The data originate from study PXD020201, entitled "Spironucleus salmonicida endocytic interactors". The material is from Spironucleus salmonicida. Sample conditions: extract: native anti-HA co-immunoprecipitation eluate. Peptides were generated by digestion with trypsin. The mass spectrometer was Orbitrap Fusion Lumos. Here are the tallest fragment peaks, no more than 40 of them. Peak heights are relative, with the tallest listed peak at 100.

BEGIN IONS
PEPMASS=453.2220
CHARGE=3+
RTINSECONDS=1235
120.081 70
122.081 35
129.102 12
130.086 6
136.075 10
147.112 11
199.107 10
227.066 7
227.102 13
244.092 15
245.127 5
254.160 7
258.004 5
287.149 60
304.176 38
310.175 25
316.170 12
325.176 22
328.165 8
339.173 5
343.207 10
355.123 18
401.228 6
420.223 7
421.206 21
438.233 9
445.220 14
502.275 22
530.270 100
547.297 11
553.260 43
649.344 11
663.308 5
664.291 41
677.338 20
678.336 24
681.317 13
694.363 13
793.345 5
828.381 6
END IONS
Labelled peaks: 530.270 is b(4) | 120.081 is immonium F | 287.149 is b(2)-NH3 | 553.260 is y(4) | 664.291 is y(5)-NH3 | 304.176 is b(2) | 310.175 is y(2) | 502.275 is a(4) | 421.206 is y(3)-NH3 | 677.338 is b(5) | 244.092 is internal-QD | 681.317 is y(5) | 227.102 is internal-PE | 129.102 is y(1)-H2O | 147.112 is y(1) | 649.344 is a(5) | 136.075 is immonium Y | 199.107 is internal-PE-CO | 438.233 is y(3) | 420.223 is y(3)-H2O | 254.160 is internal-RP | 828.381 is y(6) | 130.086 is y(1)-NH3 | 401.228 is b(3) | 663.308 is y(5)-H2O | 339.173 is b(5)^2+
What it could be:
1. FRPEFQDQYK 0.99
Modifications: none
Molecular formula: C63H88N16O18
Calculated monoisotopic mass: 1356.6463 Da
Bonds covered: 8 of 9
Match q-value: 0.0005
Residues the ladder does not order: F1-R2